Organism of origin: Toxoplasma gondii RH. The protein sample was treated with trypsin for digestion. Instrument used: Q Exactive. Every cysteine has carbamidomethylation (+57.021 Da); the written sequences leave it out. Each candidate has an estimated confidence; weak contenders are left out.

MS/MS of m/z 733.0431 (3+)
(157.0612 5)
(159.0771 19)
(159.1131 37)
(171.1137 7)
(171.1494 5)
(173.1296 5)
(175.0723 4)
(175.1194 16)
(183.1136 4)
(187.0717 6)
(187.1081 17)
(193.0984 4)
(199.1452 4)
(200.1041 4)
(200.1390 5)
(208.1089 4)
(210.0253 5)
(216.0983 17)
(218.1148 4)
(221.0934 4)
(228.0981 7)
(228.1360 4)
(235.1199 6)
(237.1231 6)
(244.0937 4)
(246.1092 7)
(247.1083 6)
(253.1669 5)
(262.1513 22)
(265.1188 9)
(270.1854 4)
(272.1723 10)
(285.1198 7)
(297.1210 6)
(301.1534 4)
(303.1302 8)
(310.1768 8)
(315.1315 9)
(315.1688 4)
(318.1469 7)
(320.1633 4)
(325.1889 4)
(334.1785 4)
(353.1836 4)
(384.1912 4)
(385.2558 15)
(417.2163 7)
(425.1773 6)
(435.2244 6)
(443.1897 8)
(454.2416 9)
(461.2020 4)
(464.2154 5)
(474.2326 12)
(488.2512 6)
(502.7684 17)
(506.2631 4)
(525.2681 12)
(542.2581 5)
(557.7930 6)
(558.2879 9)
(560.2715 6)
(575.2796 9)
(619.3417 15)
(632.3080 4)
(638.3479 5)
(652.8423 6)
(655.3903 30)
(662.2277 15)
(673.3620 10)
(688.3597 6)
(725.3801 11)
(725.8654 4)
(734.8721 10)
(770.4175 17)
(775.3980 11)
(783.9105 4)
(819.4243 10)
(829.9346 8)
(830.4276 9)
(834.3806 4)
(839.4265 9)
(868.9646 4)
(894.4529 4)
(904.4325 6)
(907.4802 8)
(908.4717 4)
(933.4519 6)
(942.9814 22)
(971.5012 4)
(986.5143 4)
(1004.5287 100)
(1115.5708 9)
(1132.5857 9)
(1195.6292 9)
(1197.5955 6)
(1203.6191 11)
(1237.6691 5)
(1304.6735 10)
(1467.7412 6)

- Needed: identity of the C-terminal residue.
  R = arginine.

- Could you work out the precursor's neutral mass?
  The expression (m/z − 1.00728) × 3 evaluates to 2196.107 Da.

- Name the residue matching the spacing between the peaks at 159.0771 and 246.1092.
  The spacing of 87.0321 matches serine (S), whose residue mass is 87.0320.

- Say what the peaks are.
  157.0612 internal-SS-H2O, 159.0771 b2, 171.1137 internal-VA, 175.0723 internal-SS, 175.1194 y1, 200.1041 internal-AQ, 200.1390 internal-QV-CO, 216.0983 internal-SQ, 218.1148 a3, 228.0981 b3-H2O, 228.1360 internal-QV, 235.1199 internal-PH, 237.1231 internal-YT-CO, 246.1092 b3, 247.1083 internal-YT-H2O, 265.1188 internal-YT, 285.1198 internal-SSQ-H2O, 301.1534 internal-TAQ, 303.1302 internal-SSQ, 315.1315 b4-H2O, 315.1688 internal-SQV, 334.1785 internal-AVY, 385.2558 y3, 435.2244 internal-AVYT, 443.1897 b5-H2O, 454.2416 y9^2, 461.2020 b5, 464.2154 internal-YTAQ, 502.7684 y10^2, 542.2581 b6-H2O, 557.7930 y11-H2O^2, 558.2879 y11-NH3^2, 560.2715 b6, 652.8423 y13^2, 655.3903 y7, 725.8654 y14-NH3^2, 770.4175 y8, 775.3980 y15-NH3^2, 783.9105 y15^2, 819.4243 y16^2, 868.9646 y17^2, 907.4802 y9, 986.5143 y10-H2O, 1004.5287 y10, 1115.5708 y11-NH3, 1132.5857 y11, 1203.6191 y12, 1304.6735 y13, 1467.7412 y14

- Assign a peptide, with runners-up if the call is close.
  * SASSQVAVYTAQPHDGGGVPLR	99%

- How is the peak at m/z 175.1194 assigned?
  The peak at m/z 175.1194 is assigned to y1, which represents the last residue (R), charge 1+.